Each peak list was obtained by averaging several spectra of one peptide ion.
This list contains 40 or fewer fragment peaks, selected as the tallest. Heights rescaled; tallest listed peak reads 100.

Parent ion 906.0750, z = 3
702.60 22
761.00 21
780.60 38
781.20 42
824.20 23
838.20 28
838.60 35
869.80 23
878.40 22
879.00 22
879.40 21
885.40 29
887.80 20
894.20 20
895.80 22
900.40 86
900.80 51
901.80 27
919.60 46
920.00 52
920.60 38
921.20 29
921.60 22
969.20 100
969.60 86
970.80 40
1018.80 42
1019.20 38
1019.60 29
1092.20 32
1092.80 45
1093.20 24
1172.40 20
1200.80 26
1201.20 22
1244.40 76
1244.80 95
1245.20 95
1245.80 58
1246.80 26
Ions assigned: 781.20 -> y12(2+) | 838.60 -> y13(2+) +D | 920.00 -> y14(2+) +Y | 969.60 -> y15(2+) +V | 1018.80 -> y16(2+) +V | 1092.80 -> y17(2+) +F | 1172.40 -> y18(2+) +C(cam) | 1201.20 -> y19(2+) +G | 1244.80 -> y20(2+) +S | 878.40 -> b8
Sequence: VESGC(cam)FVVYDRPNFM(ox)GNQFFMR - 0.65; alternatively VESGC(cam)FVVYDRPNFMGNQFFM(ox)R - 0.25
Too few site-determining ions to place the modification firmly.

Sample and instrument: The sample material stems from Danio rerio. Ions fragmented via CID. Fragment masses are of low resolution, good to about 0.5 m/z.